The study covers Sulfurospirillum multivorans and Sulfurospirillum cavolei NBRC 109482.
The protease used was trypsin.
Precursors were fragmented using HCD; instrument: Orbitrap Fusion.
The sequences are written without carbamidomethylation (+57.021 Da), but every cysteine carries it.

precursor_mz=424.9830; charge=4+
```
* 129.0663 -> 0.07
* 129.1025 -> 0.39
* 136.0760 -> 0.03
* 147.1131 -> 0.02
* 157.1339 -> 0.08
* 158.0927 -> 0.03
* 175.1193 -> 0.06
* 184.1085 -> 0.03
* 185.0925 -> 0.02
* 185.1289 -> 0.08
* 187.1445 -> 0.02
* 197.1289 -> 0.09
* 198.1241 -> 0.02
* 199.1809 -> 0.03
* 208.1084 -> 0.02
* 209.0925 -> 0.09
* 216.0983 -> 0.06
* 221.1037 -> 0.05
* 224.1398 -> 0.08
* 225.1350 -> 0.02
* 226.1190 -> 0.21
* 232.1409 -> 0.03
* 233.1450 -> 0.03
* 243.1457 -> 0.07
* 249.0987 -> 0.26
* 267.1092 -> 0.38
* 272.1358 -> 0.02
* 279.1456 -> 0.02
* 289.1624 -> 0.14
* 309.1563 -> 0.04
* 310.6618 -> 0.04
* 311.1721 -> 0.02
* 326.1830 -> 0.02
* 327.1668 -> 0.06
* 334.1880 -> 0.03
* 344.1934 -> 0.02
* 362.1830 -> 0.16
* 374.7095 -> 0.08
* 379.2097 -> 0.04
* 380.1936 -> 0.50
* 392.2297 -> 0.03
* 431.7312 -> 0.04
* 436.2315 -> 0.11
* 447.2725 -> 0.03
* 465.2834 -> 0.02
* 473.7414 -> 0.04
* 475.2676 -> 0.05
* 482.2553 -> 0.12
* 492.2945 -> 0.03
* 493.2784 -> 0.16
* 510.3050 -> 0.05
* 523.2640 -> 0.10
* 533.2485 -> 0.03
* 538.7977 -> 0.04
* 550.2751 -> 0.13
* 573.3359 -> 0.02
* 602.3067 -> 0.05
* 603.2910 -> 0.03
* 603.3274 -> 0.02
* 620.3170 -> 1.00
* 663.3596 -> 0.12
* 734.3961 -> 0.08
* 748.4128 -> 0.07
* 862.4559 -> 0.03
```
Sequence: EHIIQITNKPSFGGR
P(correct): 0.99
Could also be: none found
Mass error: -1.6 ppm
Bonds covered: 13 of 14
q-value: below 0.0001
Protein's organism: Sulfurospirillum multivorans
Ion assignments: y6 at 620.32, b3 at 380.19, b2 at 267.11, b2-H2O at 249.10, b3-H2O at 362.18, b4 at 493.28, y3 at 289.16, y9²⁺ at 482.26, y4 at 436.23, y5 at 523.26, y7²⁺ at 374.71, int NK at 243.15, y7 at 748.41, int TN at 216.10, y1 at 175.12, y6-H2O at 602.31, y6²⁺ at 310.66, y10²⁺ at 538.80, y9-NH3²⁺ at 473.74, y8²⁺ at 431.73, y8 at 862.46, y6-NH3 at 603.29, b10³⁺ at 392.23, int HIIQ at 492.29, y1-NH3 at 158.09, y2 at 232.14, a4 at 465.28, b5-H2O at 603.33, y3-NH3 at 272.14, int TNK at 344.19, int PS at 185.09, int TNK-H2O at 326.18, b5²⁺ at 311.17